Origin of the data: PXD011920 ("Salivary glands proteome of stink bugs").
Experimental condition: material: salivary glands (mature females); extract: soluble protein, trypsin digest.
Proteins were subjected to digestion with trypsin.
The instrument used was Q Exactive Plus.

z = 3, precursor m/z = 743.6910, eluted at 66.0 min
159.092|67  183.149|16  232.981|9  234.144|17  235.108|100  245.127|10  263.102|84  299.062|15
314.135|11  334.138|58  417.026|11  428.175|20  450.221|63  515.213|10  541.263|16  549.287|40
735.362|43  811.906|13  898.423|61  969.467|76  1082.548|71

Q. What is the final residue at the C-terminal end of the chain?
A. It is lysine (K).

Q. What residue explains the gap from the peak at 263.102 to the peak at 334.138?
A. Taking the difference yields 71.036, in agreement with alanine (A), residue mass 71.037.

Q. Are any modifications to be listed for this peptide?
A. The answer is no.

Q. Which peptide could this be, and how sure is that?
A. DFAWSPTDNILAYWVSESK
Probability correct: 99%
Other candidates: none in contention

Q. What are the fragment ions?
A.
* 235.108 = a2
* 263.102 = b2
* 969.467 = y8
* 1082.548 = y9
* 159.092 = W immonium
* 450.221 = y4
* 898.423 = y7
* 334.138 = b3
* 735.362 = y6
* 549.287 = y5
* 428.175 = PTDN internal
* 234.144 = y2
* 541.263 = PTDNI internal
* 811.906 = y14++
* 314.135 = PTD internal

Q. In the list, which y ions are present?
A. y2, y4, y5, y6, y7, y8, y9 and y14.

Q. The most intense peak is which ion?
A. The ion at m/z 235.108 is a2, corresponding to the first 2 residues (DF), charge 1+, minus CO.

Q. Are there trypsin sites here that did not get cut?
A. Count: 0.